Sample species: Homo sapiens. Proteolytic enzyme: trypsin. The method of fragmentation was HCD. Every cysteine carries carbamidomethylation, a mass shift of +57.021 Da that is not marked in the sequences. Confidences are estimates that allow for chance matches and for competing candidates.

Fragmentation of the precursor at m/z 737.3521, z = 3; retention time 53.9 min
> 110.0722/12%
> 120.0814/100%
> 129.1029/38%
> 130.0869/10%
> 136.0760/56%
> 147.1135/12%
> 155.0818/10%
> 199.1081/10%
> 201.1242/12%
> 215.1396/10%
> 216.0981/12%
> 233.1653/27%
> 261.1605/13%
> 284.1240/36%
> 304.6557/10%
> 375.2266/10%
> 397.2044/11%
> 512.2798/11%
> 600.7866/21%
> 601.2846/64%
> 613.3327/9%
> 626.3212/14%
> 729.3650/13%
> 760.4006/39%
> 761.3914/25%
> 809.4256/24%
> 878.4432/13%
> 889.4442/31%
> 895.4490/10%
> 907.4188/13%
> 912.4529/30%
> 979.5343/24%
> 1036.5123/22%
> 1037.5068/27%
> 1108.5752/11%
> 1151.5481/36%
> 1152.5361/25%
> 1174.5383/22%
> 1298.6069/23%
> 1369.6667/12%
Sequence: PGEITQSQAFDFEFTHVEK [99%]
Modifications: none; Bonds covered: 14 of 18; Protein: Vacuolar protein sorting-associated protein 26B (VPS26B, Q4G0F5); Protein's organism: Homo sapiens; Residues whose order the peaks leave open: P1-G2, T5-Q6, S7-Q8, V17-E18
Ions assigned:
m/z 110.0722: immonium H
m/z 120.0814: immonium F
m/z 129.1029: y_1-H2O
m/z 130.0869: y_1-NH3
m/z 147.1135: y_1
m/z 155.0818: b_2
m/z 215.1396: int(IT)
m/z 216.0981: int(QS)
m/z 284.1240: b_3
m/z 375.2266: y_3
m/z 397.2044: b_4
m/z 512.2798: y_4
m/z 613.3327: y_5
m/z 626.3212: b_6
m/z 760.4006: y_6
m/z 889.4442: y_7
m/z 907.4188: y_15++
m/z 912.4529: b_9
m/z 1036.5123: y_8
m/z 1037.5068: y_8 M+1
m/z 1151.5481: y_9
m/z 1174.5383: b_11
m/z 1298.6069: y_10
m/z 1369.6667: y_11